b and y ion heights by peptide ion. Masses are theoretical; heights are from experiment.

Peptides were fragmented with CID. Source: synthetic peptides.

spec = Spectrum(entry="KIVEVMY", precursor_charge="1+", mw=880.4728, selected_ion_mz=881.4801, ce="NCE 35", data=[(313.122, 50, "y2"), (341.255, 50, "b3"), (470.297, 110, "b4"), (541.233, 170, "y4"), (569.366, 630, "b5"), (640.301, 20, "y5"), (700.406, 1000, "b6")])

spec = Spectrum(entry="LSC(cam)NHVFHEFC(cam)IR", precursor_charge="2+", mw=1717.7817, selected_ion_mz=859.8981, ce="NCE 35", data=[(431.205, 10, "y6(2+)"), (448.234, 70, "y3"), (475.197, 10, "b4"), (595.302, 340, "y4"), (612.256, 180, "b5"), (622.803, 80, "y9(2+)"), (679.825, 90, "y10(2+)"), (711.324, 360, "b6"), (716.300, 30, "b11(2+)"), (724.345, 300, "y5"), (759.840, 200, "y11(2+)"), (772.842, 20, "b12(2+)"), (803.356, 140, "y12(2+)"), (995.452, 150, "b8"), (1008.472, 1000, "y7"), (1107.540, 420, "y8"), (1124.494, 200, "b9"), (1244.599, 110, "y9"), (1271.563, 80, "b10"), (1358.642, 50, "y10"), (1431.593, 30, "b11"), (1544.677, 60, "b12")])

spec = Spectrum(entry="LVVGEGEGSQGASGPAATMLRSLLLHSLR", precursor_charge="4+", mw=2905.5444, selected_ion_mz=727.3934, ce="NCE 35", data=[(213.160, 34, "b2"), (312.228, 34, "b3"), (498.292, 68, "b5"), (512.294, 34, "y4"), (555.314, 34, "b6"), (560.331, 119, "y15(3+)"), (579.338, 68, "y16(3+)"), (608.349, 85, "y17(3+)"), (625.378, 34, "y5"), (632.028, 34, "y18(3+)"), (651.035, 153, "y19(3+)"), (669.906, 254, "y11(2+)"), (684.356, 102, "b7"), (693.721, 34, "y20(3+)"), (720.429, 51, "y12(2+)"), (738.462, 34, "y6"), (741.378, 102, "b8"), (755.948, 51, "y13(2+)"), (791.466, 34, "y14(2+)"), (803.760, 508, "y24(3+)"), (828.410, 51, "b9"), (839.993, 322, "y15(2+)"), (844.779, 34, "b26(3+)"), (846.775, 85, "y25(3+)"), (851.546, 34, "y7"), (865.782, 593, "y26(3+)"), (868.504, 220, "y16(2+)"), (873.790, 17, "b27(3+)"), (898.805, 1000, "y27(3+)"), (912.020, 424, "y17(2+)"), (931.827, 51, "y28(3+)"), (938.578, 34, "y8"), (947.538, 68, "y18(2+)"), (956.468, 51, "b10"), (976.049, 322, "y19(2+)"), (984.994, 51, "b21(2+)"), (1013.490, 51, "b11"), (1040.078, 34, "y20(2+)"), (1084.527, 34, "b12"), (1085.052, 17, "b23(2+)"), (1112.105, 17, "y22(2+)")])

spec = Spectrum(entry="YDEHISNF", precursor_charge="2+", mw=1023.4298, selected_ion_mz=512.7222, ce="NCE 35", data=[(166.086, 450, "y1"), (279.098, 130, "b2"), (280.129, 280, "y2"), (329.645, 20, "b5(2+)"), (367.161, 230, "y3"), (373.161, 10, "b6(2+)"), (408.140, 50, "b3"), (430.183, 390, "b7(2+)"), (431.190, 310, "y7(2+)"), (480.245, 180, "y4"), (545.199, 170, "b4"), (617.304, 50, "y5"), (658.283, 560, "b5"), (745.315, 540, "b6"), (746.347, 390, "y6"), (859.358, 1000, "b7"), (861.374, 260, "y7")])

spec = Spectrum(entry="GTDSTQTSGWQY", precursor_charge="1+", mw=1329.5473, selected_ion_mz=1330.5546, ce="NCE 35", data=[(462.183, 27, "b5"), (496.219, 41, "y3"), (553.241, 14, "y4"), (590.242, 54, "b6"), (640.273, 95, "y5"), (691.289, 122, "b7"), (741.320, 351, "y6"), (778.321, 135, "b8"), (835.343, 108, "b9"), (869.379, 149, "y7"), (970.427, 81, "y8"), (1021.422, 784, "b10"), (1057.458, 68, "y9"), (1149.481, 1000, "b11"), (1172.485, 41, "y10")])

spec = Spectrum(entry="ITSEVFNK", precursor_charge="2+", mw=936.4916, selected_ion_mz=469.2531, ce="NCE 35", data=[(147.113, 10, "y1"), (215.139, 300, "b2"), (261.156, 30, "y2"), (362.187, 20, "y6(2+)"), (408.224, 90, "y3"), (412.711, 70, "y7(2+)"), (431.214, 40, "b4"), (507.293, 70, "y4"), (530.282, 50, "b5"), (636.335, 50, "y5"), (677.350, 60, "b6"), (723.367, 1000, "y6"), (791.393, 30, "b7"), (824.415, 160, "y7")])

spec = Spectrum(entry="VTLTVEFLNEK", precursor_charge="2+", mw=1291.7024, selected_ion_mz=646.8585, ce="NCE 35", data=[(201.123, 60, "b2"), (276.155, 60, "y2"), (314.207, 20, "b3"), (390.198, 580, "y3"), (415.255, 150, "b4"), (503.282, 190, "y4"), (514.324, 240, "b5"), (546.800, 260, "y9(2+)"), (597.324, 70, "y10(2+)"), (650.351, 30, "y5"), (779.393, 1000, "y6"), (790.435, 70, "b7"), (878.462, 420, "y7"), (903.519, 290, "b8"), (979.509, 510, "y8"), (1017.562, 50, "b9"), (1092.594, 460, "y9"), (1146.604, 60, "b10"), (1193.641, 30, "y10")])

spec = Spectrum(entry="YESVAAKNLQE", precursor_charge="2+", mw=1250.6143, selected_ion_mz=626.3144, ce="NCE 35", data=[(276.119, 140, "y2"), (293.113, 370, "b2"), (316.174, 20, "y5(2+)"), (375.195, 10, "b7(2+)"), (380.145, 130, "b3"), (387.211, 20, "y7(2+)"), (389.203, 40, "y3"), (432.217, 20, "b8(2+)"), (436.745, 20, "y8(2+)"), (479.214, 230, "b4"), (480.261, 80, "y9(2+)"), (488.759, 120, "b9(2+)"), (503.246, 140, "y4"), (544.783, 440, "y10(2+)"), (550.251, 170, "b5"), (552.788, 1000, "b10(2+)"), (631.341, 70, "y5"), (702.378, 490, "y6"), (749.383, 110, "b7"), (773.415, 790, "y7"), (863.426, 80, "b8"), (872.484, 150, "y8"), (959.516, 710, "y9"), (976.510, 490, "b9"), (1088.558, 20, "y10"), (1104.568, 250, "b10")])

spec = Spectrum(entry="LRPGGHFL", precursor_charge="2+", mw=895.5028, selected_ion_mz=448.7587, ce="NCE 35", data=[(270.192, 150, "b2"), (279.170, 230, "y2"), (309.677, 400, "b6(2+)"), (383.211, 1000, "b7(2+)"), (392.217, 470, "y7(2+)"), (416.229, 30, "y3"), (481.288, 30, "b5"), (618.347, 530, "b6"), (627.325, 270, "y6"), (765.415, 20, "b7"), (783.426, 10, "y7")])